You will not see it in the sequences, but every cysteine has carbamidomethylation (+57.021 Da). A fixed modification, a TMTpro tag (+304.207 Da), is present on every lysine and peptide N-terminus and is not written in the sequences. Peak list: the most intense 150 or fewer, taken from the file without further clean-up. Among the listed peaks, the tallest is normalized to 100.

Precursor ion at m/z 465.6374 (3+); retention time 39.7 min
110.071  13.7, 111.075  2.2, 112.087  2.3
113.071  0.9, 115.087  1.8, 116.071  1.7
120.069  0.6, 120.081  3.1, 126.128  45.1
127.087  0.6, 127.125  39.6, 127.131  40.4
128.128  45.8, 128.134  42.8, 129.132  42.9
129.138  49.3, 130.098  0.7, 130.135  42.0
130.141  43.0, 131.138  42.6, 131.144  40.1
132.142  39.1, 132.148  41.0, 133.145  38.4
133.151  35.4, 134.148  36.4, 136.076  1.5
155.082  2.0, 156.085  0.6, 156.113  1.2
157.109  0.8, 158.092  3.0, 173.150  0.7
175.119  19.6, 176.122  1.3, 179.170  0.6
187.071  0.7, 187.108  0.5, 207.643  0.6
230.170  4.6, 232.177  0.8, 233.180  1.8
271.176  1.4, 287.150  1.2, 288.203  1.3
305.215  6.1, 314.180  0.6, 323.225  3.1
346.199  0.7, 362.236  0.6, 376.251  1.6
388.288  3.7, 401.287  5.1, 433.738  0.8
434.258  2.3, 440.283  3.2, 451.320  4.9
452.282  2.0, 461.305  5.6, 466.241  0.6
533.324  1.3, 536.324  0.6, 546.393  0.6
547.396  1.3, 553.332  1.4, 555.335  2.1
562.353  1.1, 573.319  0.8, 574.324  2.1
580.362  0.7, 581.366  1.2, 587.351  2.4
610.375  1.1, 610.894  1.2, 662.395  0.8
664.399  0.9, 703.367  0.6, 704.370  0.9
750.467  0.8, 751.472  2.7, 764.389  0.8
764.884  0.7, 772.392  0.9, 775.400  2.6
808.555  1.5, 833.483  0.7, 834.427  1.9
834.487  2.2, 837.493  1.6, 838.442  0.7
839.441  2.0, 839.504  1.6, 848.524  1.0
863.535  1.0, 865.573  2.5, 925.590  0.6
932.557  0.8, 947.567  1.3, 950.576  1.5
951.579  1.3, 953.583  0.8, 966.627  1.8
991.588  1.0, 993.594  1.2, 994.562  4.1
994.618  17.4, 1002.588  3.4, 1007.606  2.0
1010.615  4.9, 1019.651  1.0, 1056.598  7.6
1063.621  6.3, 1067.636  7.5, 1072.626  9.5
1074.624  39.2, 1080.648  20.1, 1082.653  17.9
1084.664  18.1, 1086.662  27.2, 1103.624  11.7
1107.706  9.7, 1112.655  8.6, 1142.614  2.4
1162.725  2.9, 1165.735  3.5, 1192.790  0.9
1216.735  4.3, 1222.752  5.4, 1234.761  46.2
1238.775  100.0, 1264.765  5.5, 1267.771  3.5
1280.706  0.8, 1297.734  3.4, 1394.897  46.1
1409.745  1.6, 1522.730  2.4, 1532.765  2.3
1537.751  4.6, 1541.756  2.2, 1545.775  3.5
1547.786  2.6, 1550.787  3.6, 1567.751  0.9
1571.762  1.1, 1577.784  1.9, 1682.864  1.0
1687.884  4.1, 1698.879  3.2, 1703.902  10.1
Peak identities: {"175.119": "y1+", "288.203": "y2+", "401.287": "y3+", "587.351": "y5+", "1019.651": "y6+", "376.251": "b1+", "808.555": "b2+", "865.573": "b3+", "994.618": "b4+", "1107.706": "b5+", "610.894": "b6++", "157.109": "y1-H2O+", "158.092": "y1-NH3+", "271.176": "y2-NH3+", "966.627": "a4+", "1394.897": "precursor+", "112.087": "imm R-NH3", "305.215": "cleaved tag", "126.128": "reporter ion", "127.125": "reporter ion", "127.131": "reporter ion", "128.128": "reporter ion", "128.134": "reporter ion", "129.132": "reporter ion", "129.138": "reporter ion", "130.135": "reporter ion", "130.141": "reporter ion", "131.138": "reporter ion", "131.144": "reporter ion", "132.142": "reporter ion", "132.148": "reporter ion", "133.145": "reporter ion", "133.151": "reporter ion", "134.148": "reporter ion", "176.122": "y1+ 13C"}
Interpretation: AKGEILR
Est. probability: 90%
Chemical formula: C50[13C]14H113N13[15N]4O16; Theoretical neutral mass: 1393.8902 Da; Mass error: +0.1 ppm; Bond coverage: 6 of 6; Taxon: Rattus norvegicus; Measured neutral mass: 1393.890 Da; Order not shown by the fragments: none

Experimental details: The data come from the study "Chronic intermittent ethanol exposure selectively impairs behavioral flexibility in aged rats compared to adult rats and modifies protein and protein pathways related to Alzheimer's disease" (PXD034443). The specimen is from Rattus norvegicus. Experimental condition: material: hippocampus; time: young adult (8 weeks old at start); tmt mix: ethanol gavage and water gavage rats; fraction: 11. Enzyme used for proteolysis: trypsin. Which instrument? Q Exactive HF.